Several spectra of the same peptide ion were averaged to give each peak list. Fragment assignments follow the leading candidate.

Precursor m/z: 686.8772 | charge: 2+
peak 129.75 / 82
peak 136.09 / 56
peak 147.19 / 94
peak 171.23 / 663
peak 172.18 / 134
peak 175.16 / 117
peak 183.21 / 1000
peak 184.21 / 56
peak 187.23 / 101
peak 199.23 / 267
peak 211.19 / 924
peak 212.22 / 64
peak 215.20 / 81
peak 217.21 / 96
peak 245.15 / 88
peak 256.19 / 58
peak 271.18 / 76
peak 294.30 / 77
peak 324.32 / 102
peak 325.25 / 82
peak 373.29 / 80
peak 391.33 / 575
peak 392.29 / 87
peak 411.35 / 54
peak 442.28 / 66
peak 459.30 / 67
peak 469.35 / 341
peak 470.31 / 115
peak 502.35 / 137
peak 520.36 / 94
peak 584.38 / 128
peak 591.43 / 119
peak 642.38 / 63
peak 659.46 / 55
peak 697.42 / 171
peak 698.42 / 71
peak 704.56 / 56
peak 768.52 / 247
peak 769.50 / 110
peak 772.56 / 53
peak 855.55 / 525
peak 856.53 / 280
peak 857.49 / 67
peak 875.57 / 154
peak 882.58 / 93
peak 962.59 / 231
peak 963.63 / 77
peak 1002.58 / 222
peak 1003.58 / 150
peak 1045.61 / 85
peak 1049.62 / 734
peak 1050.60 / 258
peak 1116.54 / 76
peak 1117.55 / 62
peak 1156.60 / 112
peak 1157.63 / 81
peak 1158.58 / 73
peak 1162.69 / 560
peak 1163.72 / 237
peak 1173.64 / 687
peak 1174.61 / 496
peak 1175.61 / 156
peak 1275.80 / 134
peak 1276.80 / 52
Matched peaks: y1 147.19, a2 183.21, b2 211.19, y2 294.30, b3 324.32, y3-H2O 373.29, y3 391.33, y3 13C 392.29, b4 411.35, y4-H2O 502.35, y4 520.36, y5 591.43, y6 704.56, y8 875.57, y9 962.59, y9 13C 963.63, y10 1049.62, y10 13C 1050.60, y11 1162.69, y11 13C 1163.72, y12 1275.80, y12 13C 1276.80
Rank 1: PLISSGNLAEPFK (confidence 0.99)
Modifications: none
Elemental formula: C63H101N15O19
Bonds covered: 11 of 12
Residues whose order the peaks leave open: G6-N7

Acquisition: Organism of origin: Zea mays. MS/MS fragmentation: HCD. Fragments were measured at unit resolution, so match them within 0.5 m/z.